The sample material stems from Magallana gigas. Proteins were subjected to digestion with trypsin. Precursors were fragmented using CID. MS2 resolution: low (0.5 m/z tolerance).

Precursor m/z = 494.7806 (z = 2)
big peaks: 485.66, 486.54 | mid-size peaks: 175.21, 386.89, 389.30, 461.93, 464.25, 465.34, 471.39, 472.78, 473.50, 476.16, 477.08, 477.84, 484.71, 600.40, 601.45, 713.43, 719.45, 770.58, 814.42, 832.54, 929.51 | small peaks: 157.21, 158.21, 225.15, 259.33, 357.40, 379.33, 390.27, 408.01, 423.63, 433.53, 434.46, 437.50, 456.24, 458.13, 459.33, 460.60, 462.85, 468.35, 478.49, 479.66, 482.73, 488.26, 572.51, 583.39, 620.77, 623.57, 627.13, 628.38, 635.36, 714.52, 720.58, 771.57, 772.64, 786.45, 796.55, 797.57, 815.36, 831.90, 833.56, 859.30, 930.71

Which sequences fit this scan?
- RLSNEITR, confident

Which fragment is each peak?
{"y1-H2O": 157.21, "y1-NH3": 158.21, "y1": 175.21, "y3": 389.30, "y3 iso1": 390.27, "b4": 471.39, "p-H2O++": 485.66, "b5-NH3": 583.39, "b5": 600.40, "b5 iso1": 601.45, "b6": 713.43, "b6 iso1": 714.52, "y6": 719.45, "y6 iso1": 720.58, "b7-H2O": 796.55, "b7": 814.42, "b7 iso1": 815.36, "y7": 832.54, "y7 iso1": 833.56}

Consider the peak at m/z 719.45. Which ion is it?
The peak at m/z 719.45 belongs to y6, i.e. the last 6 residues (SNEITR), charge 1+.

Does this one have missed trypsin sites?
Yes; the enzyme missed 1, after R1.

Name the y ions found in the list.
y1, y3, y6 and y7.

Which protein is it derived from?
Sushi, von Willebrand factor type A, EGF and pentraxin domain-containing protein 1 (A0A8W8JQB4), residues 2716 to 2723 (shared; other genes: 1).